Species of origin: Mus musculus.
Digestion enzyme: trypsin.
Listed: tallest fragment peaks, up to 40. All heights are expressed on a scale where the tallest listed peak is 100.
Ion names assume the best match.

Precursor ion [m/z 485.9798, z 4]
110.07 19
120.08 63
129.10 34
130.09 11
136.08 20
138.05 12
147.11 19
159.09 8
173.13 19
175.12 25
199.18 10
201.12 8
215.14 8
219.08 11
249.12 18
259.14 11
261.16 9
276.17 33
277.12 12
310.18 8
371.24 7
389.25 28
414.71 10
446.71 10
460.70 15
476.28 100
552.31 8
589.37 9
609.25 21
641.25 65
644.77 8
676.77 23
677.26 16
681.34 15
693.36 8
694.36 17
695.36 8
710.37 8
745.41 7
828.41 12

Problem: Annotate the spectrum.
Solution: 175.12 y1, 276.17 y2, 389.25 y3, 476.28 y4, 589.37 y5, 219.08 b2, 460.70 b8^2+, 641.25 b11^2+, 676.77 b12^2+, 259.14 y2-NH3, 371.24 y3-H2O, 173.13 int LS-CO, 201.12 int LS, 215.14 int LT, 110.07 imm. H

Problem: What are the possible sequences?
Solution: AM[+15.9949]LHQEGHMDDALSLTR
Confidence: very high
Other possibilities: nothing close

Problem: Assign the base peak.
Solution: At m/z 476.28: y4, corresponding to the last 4 residues (SLTR), charge 1+.

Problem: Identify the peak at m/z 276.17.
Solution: The ion y2 accounts for m/z 276.17: the last 2 residues (TR), charge 1+.

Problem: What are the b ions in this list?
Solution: b2, b8, b11 and b12.